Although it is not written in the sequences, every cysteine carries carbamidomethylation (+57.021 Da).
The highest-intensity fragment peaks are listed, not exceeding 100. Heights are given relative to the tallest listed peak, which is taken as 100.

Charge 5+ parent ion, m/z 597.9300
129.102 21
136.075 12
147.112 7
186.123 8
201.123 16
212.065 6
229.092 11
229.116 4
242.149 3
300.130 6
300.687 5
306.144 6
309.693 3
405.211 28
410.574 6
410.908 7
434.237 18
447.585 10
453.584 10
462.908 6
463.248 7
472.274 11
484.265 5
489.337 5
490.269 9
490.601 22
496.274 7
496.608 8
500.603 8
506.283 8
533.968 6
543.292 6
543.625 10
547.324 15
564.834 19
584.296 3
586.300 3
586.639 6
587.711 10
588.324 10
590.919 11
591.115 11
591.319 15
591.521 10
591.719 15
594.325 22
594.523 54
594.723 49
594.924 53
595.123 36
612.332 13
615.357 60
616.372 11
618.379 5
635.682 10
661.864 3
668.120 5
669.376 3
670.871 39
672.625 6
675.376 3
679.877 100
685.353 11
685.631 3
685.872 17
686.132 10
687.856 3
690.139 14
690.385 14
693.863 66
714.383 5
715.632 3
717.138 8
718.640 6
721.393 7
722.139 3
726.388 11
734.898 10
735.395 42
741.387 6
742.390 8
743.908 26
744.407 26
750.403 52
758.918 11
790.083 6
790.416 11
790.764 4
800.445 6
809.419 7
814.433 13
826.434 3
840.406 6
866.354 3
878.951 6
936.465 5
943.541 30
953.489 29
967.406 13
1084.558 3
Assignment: NNAQRQQIKAAYLQETGKPLDETLKK
Match probability: 90%
Formula: C129H217N39O42
Intensity explained: 75%
Backbone bonds with an ion: 15 of 25
Source protein: Annexin A1 (ANXA1, P04083)
Measured neutral mass: 2984.614 Da
Residues the ladder does not order: Q4-Q7, G17-K18, P19-D21, T23-K25
Matched peaks: {"y1-H2O": 129.102, "immonium Y": 136.075, "y1": 147.112, "int. GK": 186.123, "int. LD-CO": 201.123, "b2-NH3": 212.065, "b2": 229.092, "int. LD": 229.116, "int. QI": 242.149, "b3": 300.130, "y5-H2O++": 300.687, "int. AAY": 306.144, "y5++": 309.693, "int. YLQ": 405.211, "y11+++": 410.574, "y11+++ 13C": 410.908, "int. KAAY": 434.237, "y12+++": 453.584, "b12+++": 462.908, "y8++": 472.274, "y4": 489.337, "y13+++": 496.274, "y13+++ 13C": 496.608, "b13+++": 500.603, "y14+++": 533.968, "b14+++": 543.292, "b14+++ 13C": 543.625, "y10++": 564.834, "b15+++": 586.300, "b15+++ 13C": 586.639, "y15+++": 588.324, "precursor-H2O^5": 594.325, "precursor-NH3^5": 594.523, "precursor-NH3^5 13C": 594.723, "precursor-NH3^5 13C2": 594.924, "precursor-NH3^5 13C3": 595.123, "b11++": 612.332, "y11++": 615.357, "y5": 618.379, "y17+++": 635.682, "y12-H2O++": 670.871, "y12++": 679.877, "b12-NH3++": 685.353, "b12++": 693.863, "y13-H2O++": 734.898, "y13-NH3++": 735.395, "y13++": 743.908, "y13++ 13C": 744.407, "b13++": 750.403, "b21+++": 790.083, "b21+++ 13C": 790.416, "y14++": 800.445, "b14++": 814.433, "b7": 840.406, "b15++": 878.951, "b8-NH3": 936.465, "y8": 943.541, "b8": 953.489}

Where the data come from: Organism: Homo sapiens. Proteolysis: trypsin. The method of fragmentation was HCD.